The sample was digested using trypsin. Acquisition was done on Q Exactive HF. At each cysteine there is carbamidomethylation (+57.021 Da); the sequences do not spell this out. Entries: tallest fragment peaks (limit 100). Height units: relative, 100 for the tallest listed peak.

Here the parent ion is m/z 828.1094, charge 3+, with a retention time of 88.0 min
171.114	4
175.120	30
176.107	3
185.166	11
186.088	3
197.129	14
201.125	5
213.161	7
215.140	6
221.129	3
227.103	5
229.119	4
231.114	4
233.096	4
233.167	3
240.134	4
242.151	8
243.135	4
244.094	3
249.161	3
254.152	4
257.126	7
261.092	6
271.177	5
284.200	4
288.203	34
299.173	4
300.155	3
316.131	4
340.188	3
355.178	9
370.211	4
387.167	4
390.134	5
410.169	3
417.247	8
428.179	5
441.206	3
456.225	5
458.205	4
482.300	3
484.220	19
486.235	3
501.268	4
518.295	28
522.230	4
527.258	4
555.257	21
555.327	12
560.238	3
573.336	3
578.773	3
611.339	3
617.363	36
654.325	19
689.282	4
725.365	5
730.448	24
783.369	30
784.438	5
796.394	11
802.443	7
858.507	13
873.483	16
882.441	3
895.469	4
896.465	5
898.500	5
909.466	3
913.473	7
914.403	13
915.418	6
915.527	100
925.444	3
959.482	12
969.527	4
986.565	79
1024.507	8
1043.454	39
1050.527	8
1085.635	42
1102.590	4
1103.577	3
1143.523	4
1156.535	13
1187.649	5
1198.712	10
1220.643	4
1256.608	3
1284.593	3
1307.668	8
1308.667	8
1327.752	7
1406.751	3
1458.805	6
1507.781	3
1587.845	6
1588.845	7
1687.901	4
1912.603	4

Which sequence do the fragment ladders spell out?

The precursor ion at m/z 828.1094 carries charge 3+, so its neutral mass is 2481.306 Da.

y series read C-terminus first; origin at water plus a proton (19.018):
y1 175.120: +156.102 = R
y2 288.203: +113.083 = L/I
y3 417.247: +129.044 = E
y4 518.295: +101.048 = T
y5 617.363: +99.068 = V
y6 730.448: +113.085 = L/I
y7 858.507: +128.059 = Q
y8 915.527: +57.020 = G
y9 986.565: +71.038 = A
y10 1085.635: +99.070 = V
y11 1198.712: +113.077 = L/I
y12 1327.752: +129.040 = E
y13 1458.805: +131.053 = M
y14 1587.845: +129.040 = E
MH+ - last y ion: 894.47 = residues left unassigned

The b ions, taken from the N-terminus, build up from a proton (1.007):
b 242.151: +241.144 = a gap that may be L/I + Q (this step gives no order)
b 725.365: +483.214 = residues left unassigned
b 796.394: +71.029 = A
b 895.469: +99.075 = V
b 1024.507: +129.038 = E
b 1284.593: +260.086 = a gap that may be E + M (this step gives no order)

These steps get as far as [241.144][483.214]AVEMELVAGQLVTELR, leaving the gaps open. I and L are not distinguished.

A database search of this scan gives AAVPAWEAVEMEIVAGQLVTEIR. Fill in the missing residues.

241.144 Da is AAV, whose residues add up to 241.143.
483.214 Da is PAWE, whose residues add up to 483.212.
The peptide's calculated mass is 2481.294 Da.

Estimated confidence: confident
Assignments: {"175.120": "y1", "288.203": "y2", "417.247": "y3", "518.295": "y4", "617.363": "y5", "730.448": "y6", "858.507": "y7", "915.527": "y8", "986.565": "y9", "1085.635": "y10", "1198.712": "y11", "1327.752": "y12", "1458.805": "y13", "1587.845": "y14", "242.151": "b3", "725.365": "b7", "796.394": "b8", "895.469": "b9", "1024.507": "b10", "1284.593": "b12", "271.177": "y2-NH3", "501.268": "y4-NH3", "898.500": "y8-NH3", "1256.608": "a12", "171.114": "int. AV", "185.166": "int. IV-CO", "186.088": "int. GQ", "197.129": "int. VP", "201.125": "int. VT", "213.161": "int. IV", "215.140": "int. EI-CO", "229.119": "int. VE", "233.096": "int. EM-CO", "243.135": "int. EI", "257.126": "int. AGQ", "261.092": "int. EM", "284.200": "int. IVA", "299.173": "int. GQL", "300.155": "int. EAV", "316.131": "int. WE", "355.178": "int. PAW", "370.211": "int. AGQL", "387.167": "int. AWE", "390.134": "int. EME", "458.205": "int. AWEA", "484.220": "int. PAWE", "486.235": "int. WEAV", "555.257": "int. PAWEA", "654.325": "int. PAWEAV", "1588.845": "y14 M+1"}